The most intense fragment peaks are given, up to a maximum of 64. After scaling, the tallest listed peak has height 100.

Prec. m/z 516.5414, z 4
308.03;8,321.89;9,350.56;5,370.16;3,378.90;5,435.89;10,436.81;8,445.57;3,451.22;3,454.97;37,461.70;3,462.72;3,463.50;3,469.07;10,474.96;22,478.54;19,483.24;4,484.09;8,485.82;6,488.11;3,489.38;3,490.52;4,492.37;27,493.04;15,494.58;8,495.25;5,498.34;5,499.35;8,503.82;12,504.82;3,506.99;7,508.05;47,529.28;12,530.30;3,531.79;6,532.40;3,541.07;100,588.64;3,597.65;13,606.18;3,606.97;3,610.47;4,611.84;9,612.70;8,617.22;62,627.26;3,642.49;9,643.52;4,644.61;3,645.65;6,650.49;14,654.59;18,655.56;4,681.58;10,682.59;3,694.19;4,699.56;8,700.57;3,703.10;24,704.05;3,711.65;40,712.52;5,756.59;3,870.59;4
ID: TKADLINNLGTIAKSGTKAF
Posterior probability: 0.99
Modified residues: none; Chemical formula: C91H155N25O29; Theoretical neutral mass: 2062.1423 Da; Error: -2.8 ppm; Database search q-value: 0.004; Observed mass: 2062.136 Da; Specificity: one end was not made by the enzyme
Matched peaks: 321.89 = b6^2 | 435.89 = b8^2 | 474.96 = y14^3 | 492.37 = b9^2 | 529.28 = b5 | 530.30 = b5+i | 541.07 = y11^2 | 597.65 = y12^2 | 610.47 = y6 | 642.49 = b6 | 643.52 = b6+i | 654.59 = y13^2 or b13-H2O^2 | 711.65 = y14^2 | 870.59 = b8

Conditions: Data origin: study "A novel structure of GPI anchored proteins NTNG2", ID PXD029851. The sample is from Homo sapiens. Sample details: strain: Expi293F; material: purified protein from PI-PLC-released cell supernatant; genotype: transient expression of HA-NTNG2; extract: HA affinity purification, in-gel chymotrypsin digest. The peptides come from proteins digested with chymotrypsin. For these measurements the instrument was LTQ Orbitrap Velos. Fragment masses are of low resolution, good to about 0.5 m/z.